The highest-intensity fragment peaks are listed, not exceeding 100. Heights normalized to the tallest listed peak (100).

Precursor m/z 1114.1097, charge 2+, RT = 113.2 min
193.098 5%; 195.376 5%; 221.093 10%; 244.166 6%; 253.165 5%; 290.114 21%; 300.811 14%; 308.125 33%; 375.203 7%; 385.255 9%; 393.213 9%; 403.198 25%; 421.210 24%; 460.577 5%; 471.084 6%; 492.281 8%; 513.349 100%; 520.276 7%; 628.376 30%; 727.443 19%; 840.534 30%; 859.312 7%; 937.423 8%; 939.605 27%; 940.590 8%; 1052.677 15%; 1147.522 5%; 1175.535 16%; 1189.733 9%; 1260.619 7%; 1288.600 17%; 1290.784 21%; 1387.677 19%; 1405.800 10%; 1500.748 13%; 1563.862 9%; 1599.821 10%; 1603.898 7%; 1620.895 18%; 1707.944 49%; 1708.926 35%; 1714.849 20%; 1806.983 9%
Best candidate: GYSLVSGGTDTHLVLVDLRPK
Posterior probability: 0.99
Mods: none; Formula: C99H163N27O31; Calculated monoisotopic mass: 2226.2008 Da; Error: +1.8 ppm; Bonds covered: 16 of 20; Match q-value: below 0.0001; Order not shown by the fragments: G1-Y2, G8-T9, L18-R19, P20-K21
Matched peaks: 193.098 (a2), 221.093 (b2), 244.166 (y2), 290.114 (b3-H2O), 308.125 (b3), 393.213 (a4), 403.198 (b4-H2O), 421.210 (b4), 492.281 (a5), 513.349 (y4), 520.276 (b5), 628.376 (y5), 727.443 (y6), 840.534 (y7), 937.423 (b10), 939.605 (y8), 1052.677 (y9), 1175.535 (b12), 1189.733 (y10), 1260.619 (a13), 1288.600 (b13), 1290.784 (y11), 1387.677 (b14), 1405.800 (y12), 1500.748 (b15), 1563.862 (y14), 1599.821 (b16), 1603.898 (y15-NH3), 1620.895 (y15), 1707.944 (y16), 1714.849 (b17), 1806.983 (y17)

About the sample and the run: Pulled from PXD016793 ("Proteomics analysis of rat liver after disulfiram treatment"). Sample: Rattus norvegicus. Recorded for this sample: strain: Sprague-Dawley; material: liver; treatment: disulfiram; dose: 100 mg/kg body weight; medium: standard diet; time: 12 weeks. Digestion enzyme: trypsin. Fragmentation by HCD; spectra measured on Q Exactive.